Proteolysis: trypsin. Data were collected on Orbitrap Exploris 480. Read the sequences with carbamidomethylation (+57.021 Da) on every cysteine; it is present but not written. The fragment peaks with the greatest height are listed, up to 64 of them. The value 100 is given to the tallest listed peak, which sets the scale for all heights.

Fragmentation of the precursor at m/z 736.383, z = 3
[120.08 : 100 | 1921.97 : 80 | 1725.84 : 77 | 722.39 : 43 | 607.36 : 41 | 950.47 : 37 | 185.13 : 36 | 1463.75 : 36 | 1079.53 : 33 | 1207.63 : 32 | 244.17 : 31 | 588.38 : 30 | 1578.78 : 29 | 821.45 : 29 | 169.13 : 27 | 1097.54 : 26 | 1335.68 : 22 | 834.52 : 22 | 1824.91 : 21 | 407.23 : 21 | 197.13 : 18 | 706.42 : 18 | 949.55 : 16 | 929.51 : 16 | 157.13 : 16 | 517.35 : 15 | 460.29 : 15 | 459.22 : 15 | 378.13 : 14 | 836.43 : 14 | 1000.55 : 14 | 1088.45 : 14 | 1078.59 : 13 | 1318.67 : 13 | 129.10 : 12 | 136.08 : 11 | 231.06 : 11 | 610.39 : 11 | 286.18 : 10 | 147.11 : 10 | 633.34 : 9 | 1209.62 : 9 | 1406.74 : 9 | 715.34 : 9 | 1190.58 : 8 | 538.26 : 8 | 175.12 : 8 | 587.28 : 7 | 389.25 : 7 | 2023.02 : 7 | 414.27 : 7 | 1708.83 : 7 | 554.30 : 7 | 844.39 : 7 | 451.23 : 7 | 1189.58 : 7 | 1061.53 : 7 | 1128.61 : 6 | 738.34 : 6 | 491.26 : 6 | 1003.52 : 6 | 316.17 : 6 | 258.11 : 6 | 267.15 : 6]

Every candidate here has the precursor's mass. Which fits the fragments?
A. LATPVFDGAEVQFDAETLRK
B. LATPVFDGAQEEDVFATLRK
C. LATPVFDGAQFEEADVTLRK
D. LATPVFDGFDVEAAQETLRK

The answer is B. Matched b and y ion counts: 13 for A, 17 for B, 13 for C and 11 for D.

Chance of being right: 99%
Fragment assignments:
147.11,y1
517.35,y4
588.38,y5
834.52,y7
949.55,y8
1078.59,y9
1207.63,y10
1335.68,y11
1406.74,y12
1463.75,y13
1578.78,y14
1725.84,y15
1824.91,y16
1921.97,y17
2023.02,y18
185.13,b2
286.18,b3
129.10,y1-H2O
1318.67,y11-NH3
1708.83,y15-NH3
157.13,a2
169.13,int(PV-CO)
197.13,int(PV)
258.11,int(QE)
459.22,int(PVFD)
587.28,int(PVFDGA)
120.08,imm. F